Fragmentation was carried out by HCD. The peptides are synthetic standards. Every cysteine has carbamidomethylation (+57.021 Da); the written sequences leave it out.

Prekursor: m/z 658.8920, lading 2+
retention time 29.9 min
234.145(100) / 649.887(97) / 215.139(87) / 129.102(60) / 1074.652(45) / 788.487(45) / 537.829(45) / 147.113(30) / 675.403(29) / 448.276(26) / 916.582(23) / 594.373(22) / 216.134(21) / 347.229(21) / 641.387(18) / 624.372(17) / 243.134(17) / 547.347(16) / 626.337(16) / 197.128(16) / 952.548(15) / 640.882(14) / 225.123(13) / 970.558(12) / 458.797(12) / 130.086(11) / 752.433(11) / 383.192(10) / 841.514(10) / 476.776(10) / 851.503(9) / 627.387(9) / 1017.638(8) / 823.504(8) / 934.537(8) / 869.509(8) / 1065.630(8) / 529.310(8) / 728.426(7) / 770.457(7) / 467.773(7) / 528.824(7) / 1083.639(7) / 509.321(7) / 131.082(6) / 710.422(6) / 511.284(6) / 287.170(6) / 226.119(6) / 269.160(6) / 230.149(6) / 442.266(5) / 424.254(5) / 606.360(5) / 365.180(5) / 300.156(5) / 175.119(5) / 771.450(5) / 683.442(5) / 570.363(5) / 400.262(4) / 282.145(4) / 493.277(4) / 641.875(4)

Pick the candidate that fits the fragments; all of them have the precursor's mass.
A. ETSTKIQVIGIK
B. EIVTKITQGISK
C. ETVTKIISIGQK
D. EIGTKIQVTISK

EIGTKIQVTISK (D). b and y ions that find a matching peak: 2 for A, 9 for B, 2 for C and 19 for D.

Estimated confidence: near certain, 99%
Peak labels:
m/z 234.145: y2
m/z 649.887: precursor-H2O++
m/z 215.139: a2
m/z 129.102: y1-H2O
m/z 1074.652: y10
m/z 788.487: y7
m/z 537.829: y10++
m/z 147.113: y1
m/z 675.403: y6
m/z 448.276: y4
m/z 916.582: y8
m/z 594.373: y11++
m/z 216.134: y2-H2O
m/z 347.229: y3
m/z 624.372: b6-H2O
m/z 243.134: b2
m/z 547.347: y5
m/z 952.548: b9-H2O
m/z 225.123: b2-H2O
m/z 970.558: b9
m/z 458.797: y8++
m/z 130.086: y1-NH3
m/z 752.433: b7-H2O
m/z 383.192: b4-H2O
m/z 841.514: a8
m/z 476.776: b9-H2O++
m/z 851.503: b8-H2O
m/z 1017.638: y9
m/z 869.509: b8
m/z 1065.630: b10-H2O
m/z 528.824: y10-H2O++
m/z 1083.639: b10
m/z 509.321: y9++
m/z 511.284: b5-H2O
m/z 287.170: int. GTK
m/z 269.160: int. GTK-H2O
m/z 230.149: int. TK
m/z 442.266: int. IQVT
m/z 300.156: b3
m/z 282.145: b3-H2O